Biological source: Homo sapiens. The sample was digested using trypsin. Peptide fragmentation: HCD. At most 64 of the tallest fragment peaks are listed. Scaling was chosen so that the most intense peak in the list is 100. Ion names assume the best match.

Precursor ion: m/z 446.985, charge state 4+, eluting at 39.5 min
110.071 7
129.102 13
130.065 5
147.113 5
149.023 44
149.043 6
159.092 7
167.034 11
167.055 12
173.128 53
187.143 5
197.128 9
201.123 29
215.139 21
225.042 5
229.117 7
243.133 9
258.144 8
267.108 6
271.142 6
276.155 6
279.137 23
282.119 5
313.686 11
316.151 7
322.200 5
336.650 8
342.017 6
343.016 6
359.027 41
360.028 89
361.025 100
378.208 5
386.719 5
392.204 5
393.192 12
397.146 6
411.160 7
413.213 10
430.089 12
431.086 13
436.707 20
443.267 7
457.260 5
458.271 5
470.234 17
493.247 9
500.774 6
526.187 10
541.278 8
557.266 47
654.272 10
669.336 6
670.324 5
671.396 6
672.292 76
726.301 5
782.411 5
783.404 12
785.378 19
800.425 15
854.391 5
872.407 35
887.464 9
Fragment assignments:
* 147.113 = y1+ +K
* 276.155 = y2+ +E
* 413.213 = y3+ +H
* 470.234 = y4+ +G
* 557.266 = y5+ +S
* 279.137 = y5++
* 672.292 = y6+ +D
* 336.650 = y6++
* 785.378 = y7+ +L
* 393.192 = y7++
* 872.407 = y8+ +S
* 436.707 = y8++
* 493.247 = y9++ +I
* 129.102 = b2++ +KK
* 800.425 = b6+
* 457.260 = b7++ +I
* 500.774 = b8++ +S
* 258.144 = y2-H2O+
* 854.391 = y8-H2O+
* 541.278 = b4-NH3+
* 271.142 = b4-NH3++
* 782.411 = b6-H2O+
* 783.404 = b6-NH3+
* 392.204 = b6-NH3++
* 173.128 = internal-IS-CO
* 201.123 = internal-IS
* 215.139 = internal-LE-CO
* 229.117 = internal-DL
* 243.133 = internal-LE
* 267.108 = internal-HE
* 282.119 = internal-SGH
* 316.151 = internal-SLD
* 397.146 = internal-DSGH
* 411.160 = internal-SGHE
* 110.071 = imm H
* 159.092 = imm W
Potential peptides:
1. KKWDLEISLDSGHEK (confidence 0.70)
2. KKWN[+0.9840]LEISLDSGHEK (confidence 0.20)